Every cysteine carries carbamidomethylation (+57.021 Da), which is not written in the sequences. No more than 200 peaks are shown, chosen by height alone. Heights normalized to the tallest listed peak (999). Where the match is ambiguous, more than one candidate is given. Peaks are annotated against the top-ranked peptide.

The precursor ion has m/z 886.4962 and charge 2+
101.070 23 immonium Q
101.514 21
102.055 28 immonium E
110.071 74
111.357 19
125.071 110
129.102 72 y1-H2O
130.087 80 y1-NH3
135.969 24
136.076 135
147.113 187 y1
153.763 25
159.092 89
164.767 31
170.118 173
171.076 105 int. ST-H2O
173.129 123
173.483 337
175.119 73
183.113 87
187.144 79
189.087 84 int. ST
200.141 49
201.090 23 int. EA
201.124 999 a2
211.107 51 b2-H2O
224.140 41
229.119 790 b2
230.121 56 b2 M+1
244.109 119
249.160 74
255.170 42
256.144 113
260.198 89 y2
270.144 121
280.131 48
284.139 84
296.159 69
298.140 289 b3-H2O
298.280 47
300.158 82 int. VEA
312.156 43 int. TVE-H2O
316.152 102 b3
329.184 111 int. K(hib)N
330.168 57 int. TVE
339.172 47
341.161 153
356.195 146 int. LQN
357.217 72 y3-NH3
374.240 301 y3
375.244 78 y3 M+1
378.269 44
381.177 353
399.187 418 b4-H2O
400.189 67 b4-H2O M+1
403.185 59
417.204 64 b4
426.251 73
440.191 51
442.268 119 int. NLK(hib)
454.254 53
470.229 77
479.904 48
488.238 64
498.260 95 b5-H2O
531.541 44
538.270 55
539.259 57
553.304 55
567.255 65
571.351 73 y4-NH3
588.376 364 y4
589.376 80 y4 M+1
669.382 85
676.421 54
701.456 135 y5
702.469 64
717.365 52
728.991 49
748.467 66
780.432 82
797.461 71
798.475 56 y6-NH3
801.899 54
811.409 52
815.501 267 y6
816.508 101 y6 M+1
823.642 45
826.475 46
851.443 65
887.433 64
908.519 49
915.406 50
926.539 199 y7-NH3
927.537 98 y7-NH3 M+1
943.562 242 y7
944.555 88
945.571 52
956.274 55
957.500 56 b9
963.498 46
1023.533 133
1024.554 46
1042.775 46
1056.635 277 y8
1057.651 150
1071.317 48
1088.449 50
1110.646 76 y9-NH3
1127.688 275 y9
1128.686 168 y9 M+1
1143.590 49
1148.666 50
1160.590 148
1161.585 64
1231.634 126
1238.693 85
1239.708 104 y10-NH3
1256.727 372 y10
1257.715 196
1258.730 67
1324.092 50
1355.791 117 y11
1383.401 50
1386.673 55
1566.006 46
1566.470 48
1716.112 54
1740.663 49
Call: DLSTVEALQNLK(hib)NLK
Estimated confidence: 90%
Not ruled out: nothing close
Modifications: hydroxyisobutyrylation on K12
Monoisotopic mass: 1770.9727 Da
Error: +2.9 ppm
Bonds covered: 13 of 14
From protein: Acidic leucine-rich nuclear phosphoprotein 32 family member E (Anp32e, P97822)
Protein positions: 102-116
Taxon: Mus musculus
Neutral mass: 1770.978 Da
Order not fixed by the main ion series: D1-L2

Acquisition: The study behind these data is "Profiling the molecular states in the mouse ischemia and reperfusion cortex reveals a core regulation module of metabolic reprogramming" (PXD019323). Species sampled: Mus musculus. Enzymatic digestion was performed using trypsin. Setup: Q Exactive Plus, HCD.